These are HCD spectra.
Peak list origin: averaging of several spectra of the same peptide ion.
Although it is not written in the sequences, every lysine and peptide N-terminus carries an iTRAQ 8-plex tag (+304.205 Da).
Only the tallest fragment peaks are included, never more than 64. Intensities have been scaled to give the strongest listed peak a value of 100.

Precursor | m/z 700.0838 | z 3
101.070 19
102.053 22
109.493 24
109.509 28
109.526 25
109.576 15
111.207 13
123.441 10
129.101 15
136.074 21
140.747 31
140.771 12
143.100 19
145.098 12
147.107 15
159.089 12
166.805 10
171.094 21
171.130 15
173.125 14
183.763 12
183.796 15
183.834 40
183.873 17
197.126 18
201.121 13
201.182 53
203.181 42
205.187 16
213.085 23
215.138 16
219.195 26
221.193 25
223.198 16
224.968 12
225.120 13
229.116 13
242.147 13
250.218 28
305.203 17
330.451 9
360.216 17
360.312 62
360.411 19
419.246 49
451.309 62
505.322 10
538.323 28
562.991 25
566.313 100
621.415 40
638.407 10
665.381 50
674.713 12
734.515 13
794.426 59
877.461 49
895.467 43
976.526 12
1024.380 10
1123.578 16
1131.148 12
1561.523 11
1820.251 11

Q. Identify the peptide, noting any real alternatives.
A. NFVETVELQIGLK
Est. probability: 0.99
Not ruled out: none

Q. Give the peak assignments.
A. 101.070 (imm. Q), 102.053 (imm. E), 305.203 (tag ion), 419.246 (b1), 451.309 (y1), 538.323 (a2), 566.313 (b2), 621.415 (y3), 665.381 (b3), 794.426 (b4), 877.461 (b5-H2O), 895.467 (b5), 976.526 (b6-H2O), 1123.578 (b7)